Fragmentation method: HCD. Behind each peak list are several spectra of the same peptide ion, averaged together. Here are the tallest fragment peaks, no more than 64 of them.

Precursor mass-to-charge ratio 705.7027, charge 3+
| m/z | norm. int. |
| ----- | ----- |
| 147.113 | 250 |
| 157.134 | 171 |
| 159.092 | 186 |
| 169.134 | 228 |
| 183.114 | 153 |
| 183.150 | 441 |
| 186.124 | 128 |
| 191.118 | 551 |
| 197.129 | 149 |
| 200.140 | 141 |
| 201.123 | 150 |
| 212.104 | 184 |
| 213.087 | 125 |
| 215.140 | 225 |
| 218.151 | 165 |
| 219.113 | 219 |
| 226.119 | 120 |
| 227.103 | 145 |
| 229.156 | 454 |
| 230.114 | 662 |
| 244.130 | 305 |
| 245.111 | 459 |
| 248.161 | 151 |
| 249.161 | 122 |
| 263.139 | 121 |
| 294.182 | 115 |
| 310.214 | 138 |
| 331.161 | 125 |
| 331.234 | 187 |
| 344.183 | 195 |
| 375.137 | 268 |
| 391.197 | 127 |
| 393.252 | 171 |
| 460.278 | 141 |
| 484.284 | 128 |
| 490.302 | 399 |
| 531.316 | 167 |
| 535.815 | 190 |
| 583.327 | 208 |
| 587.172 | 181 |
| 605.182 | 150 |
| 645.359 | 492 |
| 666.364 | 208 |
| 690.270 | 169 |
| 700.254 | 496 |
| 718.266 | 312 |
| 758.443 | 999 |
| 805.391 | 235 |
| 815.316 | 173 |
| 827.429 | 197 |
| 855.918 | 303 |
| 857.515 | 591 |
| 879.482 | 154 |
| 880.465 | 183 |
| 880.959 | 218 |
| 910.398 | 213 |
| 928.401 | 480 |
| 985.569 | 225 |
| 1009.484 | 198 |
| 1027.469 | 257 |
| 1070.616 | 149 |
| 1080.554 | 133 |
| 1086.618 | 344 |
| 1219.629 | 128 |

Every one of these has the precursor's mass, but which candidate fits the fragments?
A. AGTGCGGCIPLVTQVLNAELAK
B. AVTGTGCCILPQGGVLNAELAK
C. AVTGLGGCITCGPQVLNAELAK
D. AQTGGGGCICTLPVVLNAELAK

The peptide is AGTGCGGCIPLVTQVLNAELAK (A). b and y ion matches: 11 for A, 8 for B, 9 for C and 9 for D.

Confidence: confident
Matched peaks:
758.44	y7
230.11	b3
857.52	y8
645.36	y6
1086.62	y10
147.11	y1
985.57	y9
331.23	y3
212.10	b3-18
531.32	y5
218.15	y2
201.12	y2-17
460.28	y4
200.14	y2-18
310.21	int PLV
484.28	y9-18(2+)